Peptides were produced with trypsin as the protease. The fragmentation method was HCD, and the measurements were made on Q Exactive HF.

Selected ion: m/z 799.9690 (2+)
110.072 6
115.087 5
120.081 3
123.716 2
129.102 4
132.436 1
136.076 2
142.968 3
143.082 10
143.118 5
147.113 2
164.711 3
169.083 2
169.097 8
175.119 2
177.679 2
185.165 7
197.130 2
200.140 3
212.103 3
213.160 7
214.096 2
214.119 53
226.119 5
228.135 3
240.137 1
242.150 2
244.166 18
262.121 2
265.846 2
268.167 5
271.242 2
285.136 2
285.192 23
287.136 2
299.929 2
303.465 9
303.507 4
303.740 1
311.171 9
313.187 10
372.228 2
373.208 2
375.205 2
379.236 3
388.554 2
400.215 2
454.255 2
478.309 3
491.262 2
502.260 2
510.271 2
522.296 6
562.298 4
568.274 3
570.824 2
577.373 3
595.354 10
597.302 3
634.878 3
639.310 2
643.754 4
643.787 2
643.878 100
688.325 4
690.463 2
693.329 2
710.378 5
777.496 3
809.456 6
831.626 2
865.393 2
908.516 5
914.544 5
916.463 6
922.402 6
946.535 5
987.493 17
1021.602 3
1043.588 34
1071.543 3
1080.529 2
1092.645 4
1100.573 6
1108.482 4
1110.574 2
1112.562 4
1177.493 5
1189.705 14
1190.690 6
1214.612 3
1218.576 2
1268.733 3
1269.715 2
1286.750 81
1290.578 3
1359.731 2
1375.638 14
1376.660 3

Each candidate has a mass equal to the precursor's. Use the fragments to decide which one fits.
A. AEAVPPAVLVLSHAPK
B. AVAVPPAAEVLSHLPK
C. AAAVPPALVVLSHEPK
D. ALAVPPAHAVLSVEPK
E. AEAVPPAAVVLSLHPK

C fits best.

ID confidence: 99%
Explained peaks: 110.072 imm. H, 115.087 a2+, 129.102 y1-H2O+, 143.082 b2+, 147.113 y1+, 169.097 internal PA, 185.165 internal LV-CO, 197.130 internal VP, 213.160 internal LV, 214.119 b3+, 242.150 internal AAV, 244.166 y2+, 268.167 internal AVP, 285.192 a4+, 313.187 b4+, 373.208 y3+, 379.236 internal PPAL, 510.271 y4+, 577.373 internal PPALVV, 595.354 y11++, 597.302 y5+, 634.878 y12-H2O++, 643.878 y12++, 710.378 y6+, 809.456 y7+, 908.516 y8+, 1021.602 y9+, 1092.645 y10+, 1189.705 y11+, 1268.733 y12-H2O+, 1269.715 y12-NH3+, 1286.750 y12+